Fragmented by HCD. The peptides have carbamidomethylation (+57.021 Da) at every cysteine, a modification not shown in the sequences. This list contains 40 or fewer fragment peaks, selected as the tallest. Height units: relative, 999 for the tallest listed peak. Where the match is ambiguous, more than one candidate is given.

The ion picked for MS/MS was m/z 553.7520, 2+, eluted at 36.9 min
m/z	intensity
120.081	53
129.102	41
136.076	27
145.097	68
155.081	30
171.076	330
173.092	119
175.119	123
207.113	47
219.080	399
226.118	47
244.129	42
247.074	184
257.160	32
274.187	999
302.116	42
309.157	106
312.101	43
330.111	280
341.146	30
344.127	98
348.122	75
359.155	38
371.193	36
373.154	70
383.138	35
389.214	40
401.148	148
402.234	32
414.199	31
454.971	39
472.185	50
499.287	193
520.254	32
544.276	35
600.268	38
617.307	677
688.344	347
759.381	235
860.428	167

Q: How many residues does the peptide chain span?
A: 10 residues.

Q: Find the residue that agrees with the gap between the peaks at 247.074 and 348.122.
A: The step is 101.048; threonine (T) has residue mass 101.048 and matches it.

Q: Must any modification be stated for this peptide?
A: Nope.

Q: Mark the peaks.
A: y1 +R = 175.119, y2 +V = 274.187, y3 +D = 389.214, y4 +M = 520.254, y5 +P = 617.307, y5^2 = 309.157, y6 +A = 688.344, y7 +A = 759.381, y8 +T = 860.428, b2 +DM = 247.074, b3 +T = 348.122, y2-NH3 = 257.160, y7-H2O^2 = 371.193, b3-H2O = 330.111, b4-H2O = 401.148, b5-H2O = 472.185, a2 = 219.080, int. TA-CO = 145.097, int. TA-H2O = 155.081, int. TA = 173.092, int. TAA-H2O = 226.118, int. TAA = 244.129, int. PMD = 344.127

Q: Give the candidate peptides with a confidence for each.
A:
* DMTAAPMDVR (prob. 0.99)

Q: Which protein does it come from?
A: Replication protein A 32 kDa subunit (RPA2, P15927), residues 96 to 105.

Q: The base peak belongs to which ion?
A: The peak at m/z 274.187 is y2: the last 2 residues (VR), charge 1+.